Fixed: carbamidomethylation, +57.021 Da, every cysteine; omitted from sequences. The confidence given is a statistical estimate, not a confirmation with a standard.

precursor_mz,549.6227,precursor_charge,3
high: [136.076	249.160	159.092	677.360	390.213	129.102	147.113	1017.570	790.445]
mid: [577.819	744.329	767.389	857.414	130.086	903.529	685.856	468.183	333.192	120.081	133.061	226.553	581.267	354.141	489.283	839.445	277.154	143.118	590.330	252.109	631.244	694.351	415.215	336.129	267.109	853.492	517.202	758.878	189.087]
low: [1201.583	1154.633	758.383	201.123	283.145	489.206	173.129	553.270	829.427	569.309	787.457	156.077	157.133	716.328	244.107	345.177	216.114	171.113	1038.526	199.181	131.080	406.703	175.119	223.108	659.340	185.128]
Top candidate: IYSEHNLLSTVGWK
Est. probability: 0.99
Chemical formula: C76H115N19O22
Explained intensity: 79%
Bond coverage: 12 of 13
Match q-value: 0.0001
Source protein: ATP:glycerol 3-phosphotransferase (Ferpe_0208, H9UA16)
Taxon: Fervidobacterium pennivorans
Observed mass: 1645.846 Da
Order not fixed by the main ion series: S3-E4
Peak labels: 147.113 (y(1)) | 333.192 (y(2)) | 390.213 (y(3)) | 489.283 (y(4)) | 590.330 (y(5)) | 677.360 (y(6)) | 790.445 (y(7)) | 903.529 (y(8)) | 1017.570 (y(9)) | 1154.633 (y(10)) | 577.819 (y(10)^2) | 685.856 (y(12)^2) | 767.389 (y(13)^2) | 277.154 (b(2)) | 744.329 (b(6)) | 857.414 (b(7)) | 129.102 (y(1)-18) | 130.086 (y(1)-17) | 569.309 (y(10)-17^2) | 758.383 (y(13)-18^2) | 758.878 (y(13)-17^2) | 249.160 (a(2)) | 173.129 (int LS-28) | 189.087 (int ST) | 201.123 (int LS) | 216.114 (int GW-28) | 244.107 (int GW) | 252.109 (int HN) | 267.109 (int EH) | 336.129 (int SEH-18) | 345.177 (int STVG) | 354.141 (int SEH) | 468.183 (int SEHN) | 517.202 (int YSEH) | 136.076 (Y immonium) | 159.092 (W immonium)

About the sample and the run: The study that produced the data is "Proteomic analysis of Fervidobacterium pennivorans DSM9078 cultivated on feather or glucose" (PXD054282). Sample: Fervidobacterium pennivorans DSM 9078. Experimental condition: strain: DSM 9078; genome: CP003260. Digested with trypsin. Instrument for these spectra: Orbitrap Exploris 480.